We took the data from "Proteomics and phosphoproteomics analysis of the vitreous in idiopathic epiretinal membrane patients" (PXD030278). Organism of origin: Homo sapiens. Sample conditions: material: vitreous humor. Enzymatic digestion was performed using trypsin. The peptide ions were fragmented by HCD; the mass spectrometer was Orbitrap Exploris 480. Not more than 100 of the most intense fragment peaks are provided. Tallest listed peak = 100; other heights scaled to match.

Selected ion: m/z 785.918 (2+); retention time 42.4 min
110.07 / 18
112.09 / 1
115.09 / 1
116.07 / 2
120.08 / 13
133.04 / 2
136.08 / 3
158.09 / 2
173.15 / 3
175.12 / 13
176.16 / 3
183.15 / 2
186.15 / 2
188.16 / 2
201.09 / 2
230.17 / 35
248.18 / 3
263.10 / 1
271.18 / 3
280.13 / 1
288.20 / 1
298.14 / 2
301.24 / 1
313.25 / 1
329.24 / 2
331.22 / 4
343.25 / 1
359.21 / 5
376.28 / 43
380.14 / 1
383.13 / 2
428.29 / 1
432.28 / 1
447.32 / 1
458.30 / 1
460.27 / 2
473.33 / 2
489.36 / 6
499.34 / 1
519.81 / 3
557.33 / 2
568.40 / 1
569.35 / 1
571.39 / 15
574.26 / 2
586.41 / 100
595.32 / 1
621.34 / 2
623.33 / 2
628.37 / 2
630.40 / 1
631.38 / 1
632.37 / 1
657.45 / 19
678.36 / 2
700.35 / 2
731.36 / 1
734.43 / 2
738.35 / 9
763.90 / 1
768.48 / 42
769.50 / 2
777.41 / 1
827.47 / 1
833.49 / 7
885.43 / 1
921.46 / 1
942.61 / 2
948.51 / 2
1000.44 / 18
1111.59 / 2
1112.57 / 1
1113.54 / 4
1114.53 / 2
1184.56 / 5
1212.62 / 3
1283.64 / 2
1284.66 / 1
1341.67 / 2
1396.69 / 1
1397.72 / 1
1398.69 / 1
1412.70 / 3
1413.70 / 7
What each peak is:
y1 175.12
y2 288.20
y4 458.30
y5 571.39
y7 833.49
y8 948.51
y9 1111.59
y10 1212.62
b1 359.21
b2 460.27
b3 623.33
b4 738.35
b5 885.43
b6 1000.44
b7 1113.54
b8 1184.56
b9 1283.64
b10 1396.69
y1-NH3 158.09
y2-NH3 271.18
a1 331.22
a3 595.32
precursor-NH3^2 777.41
int(TYD) 380.14
imm(R-NH3) 112.09
imm(F) 120.08
imm(Y) 136.08
tag ion 230.17
Call: [+229.1629]-ETYDFDIAVLR
P(correct): 99%
Formula: C69[13C]4H112N15[15N]O22
Explained intensity: 33%
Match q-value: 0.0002
From protein: Coagulation factor X (F10, P00742)
Protein's organism: Homo sapiens